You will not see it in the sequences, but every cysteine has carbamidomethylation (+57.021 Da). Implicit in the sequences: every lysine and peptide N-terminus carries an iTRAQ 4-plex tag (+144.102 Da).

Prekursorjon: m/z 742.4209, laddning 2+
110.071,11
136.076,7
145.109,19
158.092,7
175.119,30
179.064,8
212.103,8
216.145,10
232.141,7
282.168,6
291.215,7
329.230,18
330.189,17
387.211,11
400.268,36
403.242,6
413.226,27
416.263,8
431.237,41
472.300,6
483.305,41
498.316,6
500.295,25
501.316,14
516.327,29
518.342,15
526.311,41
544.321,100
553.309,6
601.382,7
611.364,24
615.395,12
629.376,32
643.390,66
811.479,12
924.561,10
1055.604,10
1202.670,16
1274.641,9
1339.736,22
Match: HFMLGIAPNLAR (90%)
Formula: C65[13C]3H110N19[15N]O15S
Calculated mass: 1482.8251 Da
Mass error: +1.4 ppm
Matched intensity: 16%
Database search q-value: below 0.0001
Protein match: D-glucuronyl C5-epimerase (Glce, Q9EPS3)
Neutral mass: 1482.827 Da
Peak labels: 175.12 = y1, 811.48 = y8, 924.56 = y9, 1055.60 = y10, 1202.67 = y11, 282.17 = b1, 158.09 = y1-NH3, 553.31 = y5-NH3, 110.07 = Imm-H, 145.11 = cleaved tag

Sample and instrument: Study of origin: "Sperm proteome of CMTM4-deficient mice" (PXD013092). The sample under study is from Mus musculus. Conditions of this sample: material: sperm; itraq mix: Cmtm4 knockout and wild type. Peptides were generated by digestion with trypsin. The instrument in this experiment was Q Exactive.